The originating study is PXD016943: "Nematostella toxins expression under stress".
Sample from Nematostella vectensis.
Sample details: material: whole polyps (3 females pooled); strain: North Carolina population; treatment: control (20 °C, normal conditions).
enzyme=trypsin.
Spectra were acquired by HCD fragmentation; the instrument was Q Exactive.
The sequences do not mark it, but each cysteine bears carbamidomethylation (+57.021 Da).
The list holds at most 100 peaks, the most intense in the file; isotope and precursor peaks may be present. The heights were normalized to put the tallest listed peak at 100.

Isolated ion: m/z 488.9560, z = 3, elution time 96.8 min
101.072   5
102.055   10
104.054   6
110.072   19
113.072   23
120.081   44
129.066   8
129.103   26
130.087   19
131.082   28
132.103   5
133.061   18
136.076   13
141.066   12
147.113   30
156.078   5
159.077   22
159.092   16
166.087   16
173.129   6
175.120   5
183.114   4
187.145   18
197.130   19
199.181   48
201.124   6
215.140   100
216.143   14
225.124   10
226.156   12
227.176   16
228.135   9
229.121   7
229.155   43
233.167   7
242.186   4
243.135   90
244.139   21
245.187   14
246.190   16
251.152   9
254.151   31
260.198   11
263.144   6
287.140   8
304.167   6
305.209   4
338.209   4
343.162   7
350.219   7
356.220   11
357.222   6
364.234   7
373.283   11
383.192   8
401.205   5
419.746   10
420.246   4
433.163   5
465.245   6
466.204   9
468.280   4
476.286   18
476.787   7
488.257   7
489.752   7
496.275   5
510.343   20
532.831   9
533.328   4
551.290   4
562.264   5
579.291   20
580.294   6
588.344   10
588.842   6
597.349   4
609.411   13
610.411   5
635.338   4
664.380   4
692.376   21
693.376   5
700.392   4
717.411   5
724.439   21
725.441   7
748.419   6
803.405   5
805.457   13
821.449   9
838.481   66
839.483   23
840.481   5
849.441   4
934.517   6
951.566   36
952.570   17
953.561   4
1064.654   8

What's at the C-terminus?
It is lysine (K).

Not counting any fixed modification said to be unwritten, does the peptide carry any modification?
No, none.

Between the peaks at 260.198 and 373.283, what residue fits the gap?
Between the peaks lies a gap of 113.085, matching leucine or isoleucine (L/I), for which the residue mass is 113.084.

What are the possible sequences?
GTIEIINDVHLIK (secure)

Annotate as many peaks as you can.
147.113 = y1; 260.198 = y2; 373.283 = y3; 187.145 = y3 2+; 510.343 = y4; 609.411 = y5; 305.209 = y5 2+; 724.439 = y6; 838.481 = y7; 419.746 = y7 2+; 951.566 = y8; 476.286 = y8 2+; 1064.654 = y9; 532.831 = y9 2+; 597.349 = y10 2+; 159.077 = b2; 401.205 = b4; 129.103 = y1-H2O; 130.087 = y1-NH3; 242.186 = y2-H2O; 821.449 = y7-NH3; 588.344 = y10-H2O 2+; 141.066 = b2-H2O; 254.151 = b3-H2O; 383.192 = b4-H2O; 496.275 = b5-H2O; 131.082 = a2; 338.209 = internal-IEI-H2O; 343.162 = internal-IND; 350.219 = internal-VHL; 356.220 = internal-IEI; 364.234 = internal-HLI; 465.245 = internal-DVHL; 466.204 = internal-NDVH; 102.055 = imm. E; 110.072 = imm. H; 420.246 = y7 2+ M+1; 476.787 = y8 2+ M+1; 533.328 = y9 2+ M+1; 588.842 = y10-H2O 2+ M+1; 610.411 = y5 M+1; 725.441 = y6 M+1; 839.483 = y7 M+1; 840.481 = y7 M+2; 952.570 = y8 M+1